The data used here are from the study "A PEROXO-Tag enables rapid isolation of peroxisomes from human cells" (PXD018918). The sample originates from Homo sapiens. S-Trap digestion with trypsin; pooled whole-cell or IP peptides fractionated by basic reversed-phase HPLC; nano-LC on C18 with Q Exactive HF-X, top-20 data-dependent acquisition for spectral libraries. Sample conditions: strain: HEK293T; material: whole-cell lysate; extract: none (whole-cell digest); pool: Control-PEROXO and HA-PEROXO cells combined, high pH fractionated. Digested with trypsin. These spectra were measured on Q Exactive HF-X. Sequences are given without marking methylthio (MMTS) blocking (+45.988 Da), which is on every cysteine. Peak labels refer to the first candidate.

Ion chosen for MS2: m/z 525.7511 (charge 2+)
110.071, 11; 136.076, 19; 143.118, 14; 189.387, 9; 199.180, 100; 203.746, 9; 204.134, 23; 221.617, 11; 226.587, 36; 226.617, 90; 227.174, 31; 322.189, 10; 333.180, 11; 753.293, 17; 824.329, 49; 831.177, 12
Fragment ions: 199.180 (a2+), 204.134 (y2+), 227.174 (b2+), 333.180 (y3+), 753.293 (y7+), 824.329 (y8+)
Candidates, best first:
1. LLACGDVEGK (90%)
Mods: only the fixed ones; Elemental formula: C43H75N11O15S2; Monoisotopic mass: 1049.4886 Da; Precursor error: -0.9 ppm; Explained intensity: 51%; Neutral mass: 1049.488 Da